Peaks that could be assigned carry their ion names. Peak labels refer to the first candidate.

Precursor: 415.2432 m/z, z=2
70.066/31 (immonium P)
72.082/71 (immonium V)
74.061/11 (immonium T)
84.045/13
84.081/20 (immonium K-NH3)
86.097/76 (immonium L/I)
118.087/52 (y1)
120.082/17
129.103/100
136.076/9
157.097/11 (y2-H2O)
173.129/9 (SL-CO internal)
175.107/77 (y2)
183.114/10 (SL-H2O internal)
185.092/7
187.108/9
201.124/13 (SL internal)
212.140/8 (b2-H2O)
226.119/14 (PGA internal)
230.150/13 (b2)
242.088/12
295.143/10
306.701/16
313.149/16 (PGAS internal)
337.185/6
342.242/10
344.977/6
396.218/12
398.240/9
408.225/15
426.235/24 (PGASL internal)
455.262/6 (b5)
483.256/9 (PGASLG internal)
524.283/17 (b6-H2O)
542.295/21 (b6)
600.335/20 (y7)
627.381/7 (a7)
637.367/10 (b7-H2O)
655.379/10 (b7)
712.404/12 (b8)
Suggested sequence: KTPGASLGV
Chance of being right: 99%
Other candidates: n/a
Elemental formula: C36H64N10O12
Calculated monoisotopic mass: 828.4705 Da
Precursor mass error: +1.6 ppm
Share of listed intensity explained: 69%
Source protein: Glutamate receptor-interacting protein 1 (GRIP1, Q9Y3R0)
Location: 257-265
Species: Homo sapiens
Stretches of unproven order: K1-T2, P3-A5

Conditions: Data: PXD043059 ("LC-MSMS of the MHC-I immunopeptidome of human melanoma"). In terms of species, the sample is from Homo sapiens. Experimental condition: extract: MHC class I immunoprecipitated peptides. Was there a digestion step? No, the peptides were measured without protease treatment. MS/MS acquired on orbitrap.